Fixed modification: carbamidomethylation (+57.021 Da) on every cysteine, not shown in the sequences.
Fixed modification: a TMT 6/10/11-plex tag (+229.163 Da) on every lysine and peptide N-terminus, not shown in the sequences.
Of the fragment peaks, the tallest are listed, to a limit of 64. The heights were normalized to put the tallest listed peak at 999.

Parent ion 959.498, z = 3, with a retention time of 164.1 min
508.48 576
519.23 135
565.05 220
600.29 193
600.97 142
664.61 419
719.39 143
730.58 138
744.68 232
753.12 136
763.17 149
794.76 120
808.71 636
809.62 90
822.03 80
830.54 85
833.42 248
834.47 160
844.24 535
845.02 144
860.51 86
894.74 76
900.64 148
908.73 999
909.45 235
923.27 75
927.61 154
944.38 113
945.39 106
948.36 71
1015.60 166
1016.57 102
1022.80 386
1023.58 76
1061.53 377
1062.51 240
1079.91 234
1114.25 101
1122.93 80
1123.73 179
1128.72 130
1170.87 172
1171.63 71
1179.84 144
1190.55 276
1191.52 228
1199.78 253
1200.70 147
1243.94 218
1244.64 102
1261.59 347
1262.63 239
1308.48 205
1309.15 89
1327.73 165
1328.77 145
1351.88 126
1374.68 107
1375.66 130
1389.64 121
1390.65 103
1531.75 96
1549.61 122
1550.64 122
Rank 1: KLEADLAQCQAEVENSIQESR
Reliability: very strong
Mods: only the fixed ones; Matched intensity: 76%; From protein: Myosin, heavy polypeptide 13, skeletal muscle (Myh13, B1AR69); Protein's organism: Mus musculus; Observed mass: 2875.472 Da
Peak annotations:
508.48 576 b5²⁺
519.23 135 y4
565.05 220 b6²⁺
600.29 193 b7²⁺
600.97 142 n/a
664.61 419 b8²⁺
719.39 143 y6
730.58 138 n/a
744.68 232 b9²⁺
753.12 136 n/a
763.17 149 n/a
794.76 120 n/a
808.71 636 b10²⁺
809.62 90 n/a
822.03 80 n/a
830.54 85 y14-H2O²⁺
833.42 248 y7
834.47 160 y7 isotope
844.24 535 b11²⁺
845.02 144 n/a
860.51 86 n/a
894.74 76 n/a
900.64 148 b4
908.73 999 b12²⁺
909.45 235 n/a
923.27 75 n/a
927.61 154 n/a
944.38 113 n/a
945.39 106 n/a
948.36 71 n/a
1015.60 166 b5
1016.57 102 b5 isotope
1022.80 386 b14²⁺
1023.58 76 n/a
1061.53 377 y9
1062.51 240 y9 isotope
1079.91 234 b15²⁺ or y19-H2O²⁺
1114.25 101 b16-H2O²⁺
1122.93 80 b16²⁺
1123.73 179 n/a
1128.72 130 b6
1170.87 172 n/a
1171.63 71 n/a
1179.84 144 b17²⁺
1190.55 276 y10
1191.52 228 y10 isotope
1199.78 253 b7
1200.70 147 b7 isotope
1243.94 218 b18²⁺
1244.64 102 n/a
1261.59 347 y11
1262.63 239 y11 isotope
1308.48 205 b19²⁺
1309.15 89 n/a
1327.73 165 b8
1328.77 145 b8 isotope
1351.88 126 b20²⁺
1374.68 107 n/a
1375.66 130 n/a
1389.64 121 y12
1390.65 103 y12 isotope
1531.75 96 n/a
1549.61 122 y13
1550.64 122 y13 isotope

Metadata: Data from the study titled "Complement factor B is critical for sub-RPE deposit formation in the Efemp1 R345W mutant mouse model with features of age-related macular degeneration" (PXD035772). Derived from Mus musculus. The enzyme used for digestion was trypsin. The instrument was Orbitrap Fusion Lumos, and the fragmentation method was CID. Fragment m/z values are accurate only to about 0.5.